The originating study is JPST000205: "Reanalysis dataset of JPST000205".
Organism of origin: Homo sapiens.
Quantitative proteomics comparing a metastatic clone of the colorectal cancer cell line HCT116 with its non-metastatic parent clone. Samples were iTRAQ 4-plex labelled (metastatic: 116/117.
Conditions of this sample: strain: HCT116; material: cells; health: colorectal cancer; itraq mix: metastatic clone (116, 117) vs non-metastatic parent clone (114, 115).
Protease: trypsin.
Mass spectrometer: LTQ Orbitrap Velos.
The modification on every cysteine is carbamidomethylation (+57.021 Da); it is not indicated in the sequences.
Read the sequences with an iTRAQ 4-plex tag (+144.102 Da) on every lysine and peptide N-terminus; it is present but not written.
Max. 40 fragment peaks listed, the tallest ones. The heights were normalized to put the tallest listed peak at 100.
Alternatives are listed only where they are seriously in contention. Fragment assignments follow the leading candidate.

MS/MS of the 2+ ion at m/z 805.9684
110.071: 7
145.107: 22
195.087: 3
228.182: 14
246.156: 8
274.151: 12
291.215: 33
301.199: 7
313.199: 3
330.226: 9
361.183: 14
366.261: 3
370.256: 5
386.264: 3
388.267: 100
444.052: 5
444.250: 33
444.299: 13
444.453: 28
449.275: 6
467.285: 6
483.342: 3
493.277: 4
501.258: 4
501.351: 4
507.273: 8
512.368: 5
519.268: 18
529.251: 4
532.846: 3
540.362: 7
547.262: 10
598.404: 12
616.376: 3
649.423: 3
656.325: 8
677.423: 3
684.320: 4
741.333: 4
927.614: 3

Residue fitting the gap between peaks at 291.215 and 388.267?
A gap of 97.052 fits proline (P), residue mass 97.053.

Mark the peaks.
imm(H) 110.071 | cleaved tag 145.107 | HG internal 195.087 | a1+ 246.156 | b1+ 274.151 | y1+ 291.215 | GK internal 330.226 | b2+ 361.183 | y2-H2O+ 370.256 | y2+ 388.267 | HGK internal 467.285 | y3-H2O+ 483.342 | y3+ 501.351 | b6++ 507.273 | a3+ 519.268 | b3-H2O+ 529.251 | y7++ 532.846 | GKPL internal 540.362 | b3+ 547.262 | y4+ 598.404 | a4+ 656.325 | b4+ 684.320 | y6+ 927.614

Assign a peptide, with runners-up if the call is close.
ESWHGKPLPK (0.99)

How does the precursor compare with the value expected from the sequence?
Computed m/z 805.9726, giving -5.2 ppm error.

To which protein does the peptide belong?
Transketolase (TKT, P29401), residues 255 to 264.

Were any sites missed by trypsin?
It has none.